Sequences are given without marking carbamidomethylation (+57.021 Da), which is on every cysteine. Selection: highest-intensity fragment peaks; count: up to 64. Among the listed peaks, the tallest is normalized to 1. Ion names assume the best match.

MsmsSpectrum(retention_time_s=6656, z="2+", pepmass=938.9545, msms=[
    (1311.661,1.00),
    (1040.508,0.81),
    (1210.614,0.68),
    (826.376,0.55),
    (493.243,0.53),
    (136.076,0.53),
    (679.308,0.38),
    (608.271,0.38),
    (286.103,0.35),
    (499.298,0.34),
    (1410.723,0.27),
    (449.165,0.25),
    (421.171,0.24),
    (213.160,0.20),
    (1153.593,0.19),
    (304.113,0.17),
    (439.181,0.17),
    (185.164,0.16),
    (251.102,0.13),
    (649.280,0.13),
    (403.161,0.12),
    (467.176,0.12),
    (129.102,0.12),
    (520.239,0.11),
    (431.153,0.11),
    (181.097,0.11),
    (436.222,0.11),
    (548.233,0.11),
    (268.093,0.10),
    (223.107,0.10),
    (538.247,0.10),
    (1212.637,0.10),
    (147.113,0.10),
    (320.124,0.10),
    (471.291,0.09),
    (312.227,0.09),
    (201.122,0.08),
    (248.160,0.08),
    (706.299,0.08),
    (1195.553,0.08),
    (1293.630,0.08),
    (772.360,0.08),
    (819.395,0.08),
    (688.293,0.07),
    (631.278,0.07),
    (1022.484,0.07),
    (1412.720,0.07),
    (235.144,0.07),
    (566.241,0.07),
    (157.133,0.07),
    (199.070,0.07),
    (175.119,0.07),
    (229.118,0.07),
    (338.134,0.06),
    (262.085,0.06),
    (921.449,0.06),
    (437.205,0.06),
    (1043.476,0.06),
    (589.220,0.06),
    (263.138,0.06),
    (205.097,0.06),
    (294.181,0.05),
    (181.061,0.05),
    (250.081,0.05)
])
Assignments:
147.113 y1 +K
248.160 y2 +T
436.222 y4 +GM
493.243 y5 +G
608.271 y6 +D
679.308 y7 +A
826.376 y8 +F
1040.508 y10 +TL
1153.593 y11 +I
1210.614 y12 +G
1311.661 y13 +T
1410.723 y14 +V
304.113 b3 +ESS
467.176 b4 +Y
566.241 b5 +V
129.102 y1-H2O
921.449 y9-H2O
199.070 b2-H2O
286.103 b3-H2O
449.165 b4-H2O
548.233 b5-H2O
649.280 b6-H2O
706.299 b7-H2O
819.395 b8-H2O
439.181 a4
538.247 a5
201.122 internal VT
223.107 internal SY-CO
235.144 internal YV-CO
251.102 internal SY
263.138 internal YV
320.124 internal SSY-H2O
338.134 internal SSY
437.205 internal SSYV
136.076 imm(Y)
Best hit: ESSYVTGITLFADGGMTK (99%)
Theoretical neutral mass: 1875.8924 Da | Error: +1.1 ppm | Bond coverage: 13 of 17 | Precursor neutral mass: 1875.894 Da | Order not fixed by the main ion series: E1-S3, T9-L10, G15-M16

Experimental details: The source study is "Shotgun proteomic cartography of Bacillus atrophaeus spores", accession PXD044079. The sample was obtained from Bacillus atrophaeus ATCC 9372. Sample conditions: strain: ATCC 9372; material: spores; extract: SDS-PAGE single band, trypsin digest. The proteins were cleaved with trypsin. The instrument was Q Exactive HF.